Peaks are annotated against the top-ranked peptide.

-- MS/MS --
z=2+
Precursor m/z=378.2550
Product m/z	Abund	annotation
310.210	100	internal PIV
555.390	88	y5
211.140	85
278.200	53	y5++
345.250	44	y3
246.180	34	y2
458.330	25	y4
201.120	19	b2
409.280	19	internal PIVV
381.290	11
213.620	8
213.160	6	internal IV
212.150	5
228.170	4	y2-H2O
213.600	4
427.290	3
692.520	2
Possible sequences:
1) SLPIVVK - 0.98
Monoisotopic mass: 754.4953 Da
Precursor mass error: +0.2 ppm
Share of listed intensity explained: 77%
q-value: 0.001
Protein match: 2-Hydroxyacid oxidase 1 (Hao1, B0BNF9)
Protein positions: 230-236
Protein's organism: Rattus norvegicus
Termini: one end was not made by the enzyme

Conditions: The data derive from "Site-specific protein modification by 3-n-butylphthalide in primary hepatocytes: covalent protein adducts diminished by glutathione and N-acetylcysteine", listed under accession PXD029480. Organism: Rattus norvegicus. The digesting enzyme was trypsin. Spectrometer: Q Exactive HF-X.